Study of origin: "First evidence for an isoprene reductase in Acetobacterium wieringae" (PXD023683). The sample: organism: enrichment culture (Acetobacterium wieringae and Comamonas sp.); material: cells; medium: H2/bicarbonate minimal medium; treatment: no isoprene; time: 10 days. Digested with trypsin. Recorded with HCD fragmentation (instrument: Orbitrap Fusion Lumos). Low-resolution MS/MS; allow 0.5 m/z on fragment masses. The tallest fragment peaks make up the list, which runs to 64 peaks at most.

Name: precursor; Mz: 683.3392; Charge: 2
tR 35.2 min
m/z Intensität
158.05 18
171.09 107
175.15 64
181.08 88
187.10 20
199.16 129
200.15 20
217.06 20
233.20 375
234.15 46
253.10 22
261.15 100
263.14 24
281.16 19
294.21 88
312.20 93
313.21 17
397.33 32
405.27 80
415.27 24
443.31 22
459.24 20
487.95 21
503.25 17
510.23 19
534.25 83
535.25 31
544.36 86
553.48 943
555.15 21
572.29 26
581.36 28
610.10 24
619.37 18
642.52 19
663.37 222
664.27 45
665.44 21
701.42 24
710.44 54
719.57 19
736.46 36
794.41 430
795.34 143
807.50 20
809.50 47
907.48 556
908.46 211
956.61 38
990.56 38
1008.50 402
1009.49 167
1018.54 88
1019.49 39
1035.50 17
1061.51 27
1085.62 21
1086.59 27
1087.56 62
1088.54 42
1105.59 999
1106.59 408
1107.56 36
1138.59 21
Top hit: FIPTLMEETER
Posterior probability: 0.99
Modifications: none; Elemental formula: C60H96N14O20S; Theoretical neutral mass: 1364.6646 Da; Precursor error: -0.6 ppm; Intensity explained: 78%
Annotation: y1 (175.15); a2 (233.20); b2 (261.15); y3 (405.27); y4 (534.25); y4 isotope (535.25); a5 or y9-H2O 2+ (544.36); y9 2+ (553.48); b5 (572.29); y10 2+ (610.10); y5 (663.37); y5 isotope (664.27); y6 (794.41); y6 isotope (795.34); y7 (907.48); y7 isotope (908.46); y8-H2O (990.56); y8 (1008.50); y8 isotope (1009.49); y9-H2O (1087.56); y9 (1105.59); y9 isotope (1106.59)